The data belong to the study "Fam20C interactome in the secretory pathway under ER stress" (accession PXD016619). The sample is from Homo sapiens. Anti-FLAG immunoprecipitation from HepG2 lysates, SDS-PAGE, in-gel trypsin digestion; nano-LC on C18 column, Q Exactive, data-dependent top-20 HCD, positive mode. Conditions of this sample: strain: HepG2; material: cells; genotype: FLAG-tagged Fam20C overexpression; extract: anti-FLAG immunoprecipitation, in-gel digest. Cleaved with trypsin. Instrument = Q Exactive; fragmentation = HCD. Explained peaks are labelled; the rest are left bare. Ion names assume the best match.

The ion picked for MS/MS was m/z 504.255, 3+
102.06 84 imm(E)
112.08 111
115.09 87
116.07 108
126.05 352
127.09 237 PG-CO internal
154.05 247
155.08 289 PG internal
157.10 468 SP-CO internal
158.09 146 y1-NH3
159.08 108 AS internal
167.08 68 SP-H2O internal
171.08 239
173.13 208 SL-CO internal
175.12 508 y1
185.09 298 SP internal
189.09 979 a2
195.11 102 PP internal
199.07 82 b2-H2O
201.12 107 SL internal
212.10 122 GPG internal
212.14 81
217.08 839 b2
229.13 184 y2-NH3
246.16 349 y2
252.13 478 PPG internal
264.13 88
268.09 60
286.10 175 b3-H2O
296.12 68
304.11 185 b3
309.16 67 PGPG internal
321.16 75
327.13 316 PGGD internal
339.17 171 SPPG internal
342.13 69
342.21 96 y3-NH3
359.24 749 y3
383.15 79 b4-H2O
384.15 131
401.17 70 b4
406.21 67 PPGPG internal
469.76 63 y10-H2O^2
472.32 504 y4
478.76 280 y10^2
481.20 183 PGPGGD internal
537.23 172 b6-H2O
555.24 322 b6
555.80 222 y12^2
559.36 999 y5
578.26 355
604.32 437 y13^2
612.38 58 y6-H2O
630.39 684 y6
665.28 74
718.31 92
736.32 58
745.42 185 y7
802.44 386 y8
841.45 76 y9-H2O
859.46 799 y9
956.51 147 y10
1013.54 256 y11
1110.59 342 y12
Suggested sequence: SESPPGPGGDASLLAR (firm)
Formula: C63H103N19O24
Backbone bonds with an ion: 14 of 15
Precursor neutral mass: 1509.743 Da
Residues whose order the peaks leave open: S1-E2